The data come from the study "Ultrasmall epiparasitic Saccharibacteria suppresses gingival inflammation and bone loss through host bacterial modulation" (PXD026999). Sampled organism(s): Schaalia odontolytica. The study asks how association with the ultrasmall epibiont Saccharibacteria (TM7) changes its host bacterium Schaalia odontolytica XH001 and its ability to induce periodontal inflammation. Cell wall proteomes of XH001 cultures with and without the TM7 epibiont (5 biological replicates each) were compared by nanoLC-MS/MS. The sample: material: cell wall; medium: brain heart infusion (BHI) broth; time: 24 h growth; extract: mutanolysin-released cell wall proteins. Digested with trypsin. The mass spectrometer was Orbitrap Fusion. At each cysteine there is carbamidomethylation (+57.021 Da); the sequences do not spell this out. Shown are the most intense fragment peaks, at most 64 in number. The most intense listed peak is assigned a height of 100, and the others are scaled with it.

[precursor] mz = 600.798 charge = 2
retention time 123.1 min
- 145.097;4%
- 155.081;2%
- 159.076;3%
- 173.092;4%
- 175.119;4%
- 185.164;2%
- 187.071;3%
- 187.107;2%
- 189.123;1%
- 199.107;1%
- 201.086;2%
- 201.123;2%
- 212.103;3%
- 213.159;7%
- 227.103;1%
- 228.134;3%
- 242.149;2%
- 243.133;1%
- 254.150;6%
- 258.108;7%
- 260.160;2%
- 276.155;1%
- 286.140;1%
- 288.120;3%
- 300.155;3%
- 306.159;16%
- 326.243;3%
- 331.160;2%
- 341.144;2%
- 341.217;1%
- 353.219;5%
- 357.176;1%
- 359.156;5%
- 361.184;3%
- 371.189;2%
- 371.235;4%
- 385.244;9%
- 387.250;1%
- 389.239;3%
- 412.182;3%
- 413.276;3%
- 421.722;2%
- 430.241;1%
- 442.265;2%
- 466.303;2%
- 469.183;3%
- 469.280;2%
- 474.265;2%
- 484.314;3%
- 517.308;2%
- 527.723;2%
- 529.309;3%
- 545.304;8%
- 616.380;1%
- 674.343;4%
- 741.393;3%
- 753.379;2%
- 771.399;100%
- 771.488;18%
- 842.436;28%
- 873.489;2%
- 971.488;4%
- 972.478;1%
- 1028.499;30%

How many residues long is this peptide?
Length: 12 residues.

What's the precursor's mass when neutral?
1199.581 Da, the result of (m/z minus 1.00728) times 2.

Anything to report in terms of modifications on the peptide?
No, none to report.

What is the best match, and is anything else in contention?
- ATGEAPEAIADR	99%

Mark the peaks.
mz,ion
145.097,a2
155.081,b2-H2O
159.076,internal TG
173.092,b2
175.119,y1
187.071,internal GE
199.107,internal PE-CO
201.086,internal EA
212.103,b3-H2O
227.103,internal PE
258.108,internal GEA
288.120,internal TGE
300.155,internal IAD
331.160,a4
341.144,b4-H2O
359.156,b4
361.184,y3
371.189,internal AIAD
412.182,b5-H2O
421.722,y8(2+)
474.265,y4
545.304,y5
674.343,y6
771.399,y7
842.436,y8
1028.499,y10

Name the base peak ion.
m/z 771.399 is assigned as y7, that is, the last 7 residues (PEAIADR), charge 1+.